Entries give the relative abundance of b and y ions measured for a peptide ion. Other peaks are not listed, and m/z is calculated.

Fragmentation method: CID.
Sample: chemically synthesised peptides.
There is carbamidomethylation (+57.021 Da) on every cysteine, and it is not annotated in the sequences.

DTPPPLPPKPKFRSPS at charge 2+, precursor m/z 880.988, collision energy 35
[
290.135   1% (y3)
314.135   1% (b3)
411.187   1% (b4)
446.236   1% (y4)
472.266   1% (b9²⁺)
508.240   1% (b5)
522.303   1% (y9²⁺)
570.830   11% (y10²⁺)
593.304   2% (y5)
621.324   3% (b6)
627.372   1% (y11²⁺)
658.374   1% (b12²⁺)
675.898   6% (y12²⁺)
718.377   2% (b7)
721.399   1% (y6)
724.425   20% (y13²⁺)
736.425   4% (b13²⁺)
772.951   100% (y14²⁺)
779.941   4% (b14²⁺)
815.430   5% (b8)
818.452   19% (y7)
823.475   84% (y15²⁺)
828.467   11% (b15²⁺)
943.525   1% (b9)
946.547   1% (y8)
1040.578   1% (b10)
1043.600   3% (y9)
1140.652   28% (y10)
1168.672   1% (b11)
1253.736   1% (y11)
1315.741   1% (b12)
1350.789   7% (y12)
1447.842   5% (y13)
1544.895   1% (y14)
1558.874   1% (b14)
]

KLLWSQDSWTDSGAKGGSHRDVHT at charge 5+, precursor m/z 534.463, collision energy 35
[
178.139   1% (b3²⁺)
209.778   1% (y5³⁺)
236.114   1% (y4²⁺)
242.186   2% (b2)
255.465   1% (y6³⁺)
257.124   1% (y2)
271.178   1% (b4²⁺)
284.475   1% (y7³⁺)
303.483   1% (y8³⁺)
314.164   1% (y5²⁺)
314.694   1% (b5²⁺)
322.490   1% (y9³⁺)
355.270   11% (b3)
356.193   6% (y3)
365.188   1% (y10³⁺)
378.724   5% (b6²⁺)
436.237   4% (b7²⁺)
436.885   22% (y13³⁺)
471.220   4% (y4)
475.227   9% (y14³⁺)
479.753   18% (b8²⁺)
483.231   2% (y9²⁺)
508.910   86% (y15³⁺)
541.350   12% (b4)
547.279   1% (y10²⁺)
568.618   1% (b15³⁺)
570.936   100% (y16³⁺)
572.793   10% (b9²⁺)
582.797   1% (y11²⁺)
587.625   1% (b16³⁺)
599.947   45% (y17³⁺)
606.632   1% (b17³⁺)
611.308   1% (y12²⁺)
623.317   2% (b10²⁺)
627.321   31% (y5)
628.382   8% (b5)
635.643   3% (b18³⁺)
638.289   30% (y18³⁺)
654.824   1% (y13²⁺)
680.830   5% (b11²⁺)
680.975   5% (y19³⁺)
681.329   5% (b19³⁺)
712.337   1% (y14²⁺)
724.346   1% (b12²⁺)
733.363   1% (b20³⁺)
752.857   1% (b13²⁺)
756.440   4% (b6)
762.861   1% (y15²⁺)
764.380   1% (y6)
788.376   1% (b14²⁺)
804.728   1% (b22³⁺)
809.707   1% (y22³⁺)
847.402   1% (y23³⁺)
850.414   1% (b23³⁺)
851.412   1% (y7)
852.423   1% (b15²⁺)
855.901   1% (y16²⁺)
871.467   3% (b7)
899.417   1% (y17²⁺)
909.444   1% (b17²⁺)
958.499   3% (b8)
965.455   1% (y9)
1020.960   1% (y19²⁺)
1021.490   1% (b19²⁺)
1093.550   1% (y10)
1099.541   1% (b20²⁺)
1144.579   1% (b9)
1164.587   1% (y11)
1221.608   1% (y12)
]

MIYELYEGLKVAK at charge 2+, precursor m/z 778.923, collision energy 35
[
218.150   1% (y2)
245.132   6% (b2)
308.213   1% (y6²⁺)
317.218   10% (y3)
408.195   8% (b3)
445.313   18% (y4)
454.266   2% (y8²⁺)
510.808   5% (y9²⁺)
537.238   26% (b4)
558.397   6% (y5)
575.329   7% (y10²⁺)
615.419   39% (y6)
620.818   3% (b10²⁺)
650.322   14% (b5)
656.861   100% (y11²⁺)
705.870   2% (b12²⁺)
713.403   5% (y12²⁺)
744.461   39% (y7)
813.385   9% (b6)
907.525   88% (y8)
942.428   9% (b7)
999.449   6% (b8)
1020.609   47% (y9)
1112.533   16% (b9)
1149.651   34% (y10)
1240.628   3% (b10)
1312.715   38% (y11)
1339.697   22% (b11)
1410.734   18% (b12)
1425.799   2% (y12)
]

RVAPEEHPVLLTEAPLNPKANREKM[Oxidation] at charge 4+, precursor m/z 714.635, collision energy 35
[
212.099   1% (y3²⁺)
231.783   1% (y5³⁺)
255.462   1% (y6³⁺)
256.177   1% (b2)
277.158   1% (b5²⁺)
294.148   1% (y2)
298.160   1% (y7³⁺)
306.159   1% (b8³⁺)
327.214   4% (b3)
330.511   1% (y8³⁺)
339.182   1% (b9³⁺)
341.680   1% (b6²⁺)
347.171   1% (y5²⁺)
376.877   1% (b10³⁺)
382.690   1% (y6²⁺)
406.220   1% (y10³⁺)
414.572   3% (b11³⁺)
423.191   5% (y3)
424.267   3% (b4)
438.571   2% (y11³⁺)
446.737   2% (y7²⁺)
448.254   1% (b12³⁺)
458.735   15% (b8²⁺)
462.250   1% (y12³⁺)
491.268   1% (b13³⁺)
495.263   26% (y8²⁺)
505.265   1% (y13³⁺)
514.947   1% (b14³⁺)
547.298   1% (b15³⁺)
552.285   7% (y9²⁺)
553.309   52% (b5)
564.812   40% (b10²⁺)
576.642   3% (y15³⁺)
579.292   2% (y4)
608.827   8% (y10²⁺)
614.336   4% (y16³⁺)
621.354   38% (b11²⁺)
647.359   2% (y17³⁺)
655.358   7% (b18³⁺)
657.353   15% (y11²⁺)
671.878   11% (b12²⁺)
682.352   74% (b6)
692.872   40% (y12²⁺)
693.335   40% (y5)
698.057   3% (b19³⁺)
721.736   2% (b20³⁺)
725.397   9% (y19³⁺)
736.399   19% (b13²⁺)
757.393   36% (y13²⁺)
759.750   5% (b21³⁺)
764.372   13% (y6)
771.917   37% (b14²⁺)
807.917   40% (y14²⁺)
811.425   2% (y21³⁺)
819.411   92% (b7)
820.444   50% (b15²⁺)
843.776   5% (y22³⁺)
854.798   8% (b23³⁺)
864.459   75% (y15²⁺)
867.455   3% (y23³⁺)
876.986   8% (b16²⁺)
892.467   6% (y7)
897.496   4% (b24³⁺)
900.478   6% (y24³⁺)
916.464   64% (b8)
921.001   100% (y16²⁺)
934.007   20% (b17²⁺)
970.535   18% (y17²⁺)
982.534   1% (b18²⁺)
989.520   27% (y8)
1015.532   4% (b9)
1019.062   76% (y18²⁺)
1046.581   1% (b19²⁺)
1087.591   2% (y19²⁺)
1103.563   4% (y9)
1128.616   2% (b10)
1216.634   1% (y21²⁺)
1216.647   1% (y10)
1241.700   2% (b11)
1281.693   1% (b23²⁺)
1300.679   1% (y23²⁺)
1313.699   4% (y11)
1345.740   1% (b24²⁺)
1384.737   1% (y12)
1471.790   1% (b13)
1513.779   1% (y13)
1542.828   2% (b14)
1614.827   1% (y14)
]

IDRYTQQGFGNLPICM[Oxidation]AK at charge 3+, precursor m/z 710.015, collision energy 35
[
218.150   1% (y2)
263.112   1% (y4²⁺)
319.654   1% (y5²⁺)
365.185   2% (y3)
368.180   13% (y6²⁺)
385.219   1% (b3)
424.722   3% (y7²⁺)
453.227   1% (b7²⁺)
481.738   3% (b8²⁺)
481.744   3% (y8²⁺)
510.254   3% (y9²⁺)
525.216   4% (y4)
548.283   1% (b4)
555.272   9% (b9²⁺)
583.783   7% (b10²⁺)
583.788   7% (y10²⁺)
612.299   3% (y11²⁺)
638.300   3% (y5)
640.805   8% (b11²⁺)
649.330   1% (b5)
676.328   3% (y12²⁺)
697.347   100% (b12²⁺)
735.353   81% (y6)
740.358   2% (y13²⁺)
777.389   3% (b6)
790.882   1% (y14²⁺)
802.415   3% (b14²⁺)
848.437   6% (y7)
872.413   1% (y15²⁺)
882.430   3% (b15²⁺)
905.448   3% (b7)
950.464   1% (y16²⁺)
955.948   2% (b16²⁺)
962.469   6% (b8)
962.480   6% (y8)
1007.977   1% (y17²⁺)
1019.501   6% (y9)
1109.537   3% (b9)
1166.559   1% (b10)
1166.570   1% (y10)
1223.591   1% (y11)
1280.602   2% (b11)
1393.686   3% (b12)
]

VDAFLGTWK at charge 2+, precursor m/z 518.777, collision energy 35
[
147.113   1% (y1)
215.103   34% (b2)
286.140   16% (b3)
302.676   1% (y5²⁺)
333.192   6% (y2)
376.211   1% (y6²⁺)
411.729   5% (y7²⁺)
433.208   12% (b4)
434.240   10% (y3)
469.243   1% (y8²⁺)
491.261   64% (y4)
546.292   18% (b5)
603.314   3% (b6)
604.345   66% (y5)
704.361   2% (b7)
751.414   38% (y6)
822.451   100% (y7)
890.441   3% (b8)
937.478   20% (y8)
]

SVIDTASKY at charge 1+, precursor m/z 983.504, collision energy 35
[
300.192   2% (b3)
310.176   7% (y2)
397.208   27% (y3)
415.219   9% (b4)
468.245   18% (y4)
516.266   23% (b5)
569.293   100% (y5)
587.304   32% (b6)
674.336   41% (b7)
684.320   33% (y6)
797.404   28% (y7)
802.430   25% (b8)
896.472   1% (y8)
]